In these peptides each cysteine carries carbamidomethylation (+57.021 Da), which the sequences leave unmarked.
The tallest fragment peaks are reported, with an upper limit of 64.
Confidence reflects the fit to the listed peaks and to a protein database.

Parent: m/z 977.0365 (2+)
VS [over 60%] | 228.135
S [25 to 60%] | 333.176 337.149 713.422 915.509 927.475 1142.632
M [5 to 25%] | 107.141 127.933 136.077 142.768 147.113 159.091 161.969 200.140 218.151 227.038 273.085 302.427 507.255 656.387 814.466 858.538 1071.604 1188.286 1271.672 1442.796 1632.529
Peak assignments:
b(2): 228.135
y(9): 915.509
y(12): 1142.632
y(7): 713.422
y(3): 333.176
y(13): 1271.672
y(11): 1071.604
a(2): 200.140
y(1): 147.113
y(8): 814.466
y(6): 656.387
y(2): 218.151
Candidate sequences:
- LNIGNGLEAGVTTGPLIDAK (near certain, 99%)
Modifications: none
Monoisotopic mass: 1952.0579 Da
Precursor mass error: +0.3 ppm
Share of listed intensity explained: 66%
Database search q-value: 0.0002
Stretches of unproven order: L1-N2, I3-L7, G10-V11, P15-I17

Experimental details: Proteins were digested with trypsin. Measurements were performed with Orbitrap Fusion as the instrument. Peaks come from MaxQuant's processed lists, in which most multiply charged fragments are given as 1+.